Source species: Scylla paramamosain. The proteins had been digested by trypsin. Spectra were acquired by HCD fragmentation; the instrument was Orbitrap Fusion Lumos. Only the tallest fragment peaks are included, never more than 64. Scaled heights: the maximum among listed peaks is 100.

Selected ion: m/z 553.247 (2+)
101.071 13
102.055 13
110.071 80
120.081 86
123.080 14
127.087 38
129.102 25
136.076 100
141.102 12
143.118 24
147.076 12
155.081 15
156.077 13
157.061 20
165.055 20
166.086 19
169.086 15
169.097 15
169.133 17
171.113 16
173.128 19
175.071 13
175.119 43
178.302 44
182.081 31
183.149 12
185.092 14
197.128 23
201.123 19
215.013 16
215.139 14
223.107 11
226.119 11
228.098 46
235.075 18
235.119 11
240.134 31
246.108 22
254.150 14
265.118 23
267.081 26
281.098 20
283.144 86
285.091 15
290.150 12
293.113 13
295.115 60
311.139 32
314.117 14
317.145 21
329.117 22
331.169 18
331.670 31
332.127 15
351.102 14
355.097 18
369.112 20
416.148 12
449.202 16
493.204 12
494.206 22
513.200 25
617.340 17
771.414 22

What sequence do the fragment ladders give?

Since the precursor at m/z 553.247 has charge 2+, its neutral mass is 1104.479 Da.

y series, reading in from the C-terminus, initial value water plus a proton (19.018):
y1 182.081: +163.063 = Y
y2 329.117: +147.036 = M(+15.99)
y3 416.148: +87.031 = S
y4 513.200: +97.052 = P
Final y -> MH+: 592.29 = a gap (residues unknown)

b series read N-terminus first; origin at a proton (1.007):
b2 175.071: +174.064 = a gap, perhaps A + C, or S + S
b3 246.108: +71.037 = A
b4 317.145: +71.037 = A

From b 317.145, y 513.200 and the neutral mass: 276.15 = a gap, perhaps L/I + Y

Reading, N- to C-terminus: [174.064 Da]AA[276.15 Da]PSM[Oxidation]Y (unresolved stretches are given as masses).

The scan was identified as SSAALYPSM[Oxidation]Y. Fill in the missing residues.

174.064: SS, 174.064 by calculation
276.15: LY, 276.147 by calculation
Whole peptide: calculated 1104.480 Da, measured 1104.479.

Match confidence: confident, 99%
Explained peaks: 136.076: imm Y | 147.076: a2+ | 157.061: b2-H2O+ | 175.071: b2+ | 182.081: y1+ | 228.098: b3-H2O+ | 246.108: b3+ | 265.118: y2-CH4SO+ | 314.117: int(PSM[Oxidation]-H2O) | 317.145: b4+ | 329.117: y2+ | 332.127: int(PSM[Oxidation]) | 416.148: y3+ | 449.202: y4-CH4SO+ | 513.200: y4+